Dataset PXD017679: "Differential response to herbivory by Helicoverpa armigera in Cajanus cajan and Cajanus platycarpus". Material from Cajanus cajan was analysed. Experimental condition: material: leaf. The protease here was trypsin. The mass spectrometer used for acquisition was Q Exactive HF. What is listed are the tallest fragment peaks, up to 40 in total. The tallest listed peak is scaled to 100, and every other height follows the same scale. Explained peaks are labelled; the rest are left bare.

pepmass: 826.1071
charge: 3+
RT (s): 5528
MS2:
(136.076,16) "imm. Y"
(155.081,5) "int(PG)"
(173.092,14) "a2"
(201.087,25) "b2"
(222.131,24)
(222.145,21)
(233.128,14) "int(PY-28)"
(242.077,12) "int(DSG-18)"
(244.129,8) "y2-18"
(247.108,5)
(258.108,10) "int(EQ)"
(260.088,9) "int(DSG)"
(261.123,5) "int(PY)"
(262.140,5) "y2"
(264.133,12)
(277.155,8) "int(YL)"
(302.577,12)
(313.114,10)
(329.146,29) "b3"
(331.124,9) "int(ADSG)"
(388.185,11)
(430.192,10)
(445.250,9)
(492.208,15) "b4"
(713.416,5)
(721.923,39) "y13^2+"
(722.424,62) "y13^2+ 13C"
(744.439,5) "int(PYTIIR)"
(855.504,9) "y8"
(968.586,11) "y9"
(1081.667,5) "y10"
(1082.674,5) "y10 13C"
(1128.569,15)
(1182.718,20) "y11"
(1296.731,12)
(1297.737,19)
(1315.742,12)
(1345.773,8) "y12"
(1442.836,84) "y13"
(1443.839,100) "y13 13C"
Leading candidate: AEQYLADSGVPYTIIRPGGLLDK
Conf.: strong
Close rivals: none close
PTMs: none; Precursor error: -0.6 ppm; Intensity explained: 75%; Species: Cajanus cajan; Neutral mass: 2475.299 Da